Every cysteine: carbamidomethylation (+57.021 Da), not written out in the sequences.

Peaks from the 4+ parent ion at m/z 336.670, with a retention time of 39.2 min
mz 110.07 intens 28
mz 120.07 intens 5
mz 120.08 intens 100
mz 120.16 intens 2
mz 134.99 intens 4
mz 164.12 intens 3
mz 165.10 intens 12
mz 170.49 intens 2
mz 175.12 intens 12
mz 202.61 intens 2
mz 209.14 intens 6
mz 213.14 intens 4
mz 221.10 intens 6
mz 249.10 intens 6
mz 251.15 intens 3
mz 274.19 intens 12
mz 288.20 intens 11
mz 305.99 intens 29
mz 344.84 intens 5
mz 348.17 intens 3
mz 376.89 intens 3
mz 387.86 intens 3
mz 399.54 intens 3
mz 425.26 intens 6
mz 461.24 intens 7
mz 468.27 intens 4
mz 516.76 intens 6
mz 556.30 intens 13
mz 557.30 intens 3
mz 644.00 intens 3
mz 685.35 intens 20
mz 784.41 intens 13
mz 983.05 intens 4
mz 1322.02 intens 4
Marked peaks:
110.07 → imm. H
120.08 → imm. F
175.12 → y1
213.14 → y3 2+
251.15 → int HL
288.20 → y2
399.54 → y9 3+
425.26 → y3
461.24 → y7 2+
516.76 → y8-NH3 2+
556.30 → y4
685.35 → y5
784.41 → y6
Best candidate: FFQHVEMHLR
Estimated probability: 0.90
Modifications: none
Theoretical neutral mass: 1342.6605 Da
Intensity explained: 65%

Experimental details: Sample: Homo sapiens. Precursor fragmentation: HCD.